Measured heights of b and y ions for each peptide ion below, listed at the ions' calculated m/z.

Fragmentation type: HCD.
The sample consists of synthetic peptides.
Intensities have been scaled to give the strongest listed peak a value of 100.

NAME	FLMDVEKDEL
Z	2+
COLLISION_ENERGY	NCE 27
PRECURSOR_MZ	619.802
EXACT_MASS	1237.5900
m/z | Height [%] | ion
1107.5027 | 11 | b9+
1091.5289 | 8 | y9+
978.4601 | 100 | b8+
847.4044 | 40 | y7+
735.3382 | 2 | b6+
732.3774 | 16 | y6+
633.3090 | 18 | y5+
606.2956 | 2 | b5+
554.2550 | 3 | b9++
546.2681 | 2 | y9++
507.2272 | 6 | b4+
504.2664 | 12 | y4+
489.7260 | 8 | y8++
392.2002 | 3 | b3+
261.1598 | 51 | b2+
132.1019 | 8 | y1+

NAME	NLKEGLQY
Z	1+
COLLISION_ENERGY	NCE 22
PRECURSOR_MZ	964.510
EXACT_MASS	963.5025
m/z | Height [%] | ion
850.4669 | 8 | y7+
783.4359 | 100 | b7+
737.3828 | 37 | y6+
655.3774 | 66 | b6+
542.2933 | 8 | b5+
485.2718 | 38 | b4+
356.2292 | 10 | b3+
310.1397 | 7 | y2+
228.1343 | 12 | b2+

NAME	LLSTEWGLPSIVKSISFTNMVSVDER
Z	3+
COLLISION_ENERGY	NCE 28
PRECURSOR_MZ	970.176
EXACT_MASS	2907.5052
m/z | Height [%] | ion
1711.8683 | 13 | y15+
1612.7999 | 18 | y14+
1484.7050 | 38 | y13+
1397.6730 | 16 | y12+
1341.6758 | 20 | y24++
1298.1598 | 7 | y23++
1284.5889 | 76 | y11+
1247.6360 | 13 | y22++
1197.5569 | 25 | y10+
1183.1146 | 47 | y21++
1090.0750 | 45 | y20++
1061.5643 | 11 | y19++
1050.4884 | 35 | y9+
1005.0222 | 91 | y18++
997.5353 | 11 | b9+
949.4407 | 33 | y8+
912.9799 | 5 | y16++
900.4825 | 13 | b8+
856.4378 | 11 | y15++
835.3978 | 22 | y7+
806.9036 | 18 | y14++
787.3985 | 24 | b7+
730.3770 | 13 | b6+
704.3574 | 44 | y6+
605.2889 | 58 | y5+
599.2820 | 11 | y10++
544.2977 | 18 | b5+
518.2569 | 11 | y4+
419.1885 | 24 | y3+
314.2074 | 25 | b3+
304.1616 | 100 | y2+
227.1754 | 69 | b2+
175.1190 | 27 | y1+

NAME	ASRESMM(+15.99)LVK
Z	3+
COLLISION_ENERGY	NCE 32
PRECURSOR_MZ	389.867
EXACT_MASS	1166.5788
m/z | Height [%] | ion
922.4121 | 6 | b8+
853.4158 | 28 | y7+
809.3281 | 8 | b7+
724.3732 | 69 | y6+
662.2927 | 50 | b6+
637.3412 | 100 | y5+
548.7781 | 29 | y9++
531.2521 | 63 | b5+
506.3007 | 69 | y4+
505.2621 | 11 | y8++
444.2201 | 16 | b4+
427.2115 | 25 | y7++
362.6902 | 17 | y6++
359.2653 | 31 | y3+
331.6500 | 4 | b6++
319.1742 | 2 | y5++
315.1775 | 19 | b3+
246.1812 | 56 | y2+
159.0764 | 29 | b2+
158.0924 | 13 | b3++
147.1128 | 100 | y1+

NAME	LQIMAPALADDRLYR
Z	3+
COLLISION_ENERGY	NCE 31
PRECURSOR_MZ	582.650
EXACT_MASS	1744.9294
m/z | Height [%] | ion
816.9299 | 4 | y14++
752.9007 | 100 | y13++
722.3944 | 3 | y5+
696.3586 | 60 | y12++
630.8384 | 25 | y11++
607.3674 | 5 | y4+
595.3198 | 40 | y10++
511.2749 | 1 | y8++
451.2664 | 1 | y3+
361.7008 | 6 | y5++
355.2340 | 6 | b3+
304.1874 | 2 | y4++
242.1499 | 41 | b2+
175.1190 | 5 | y1+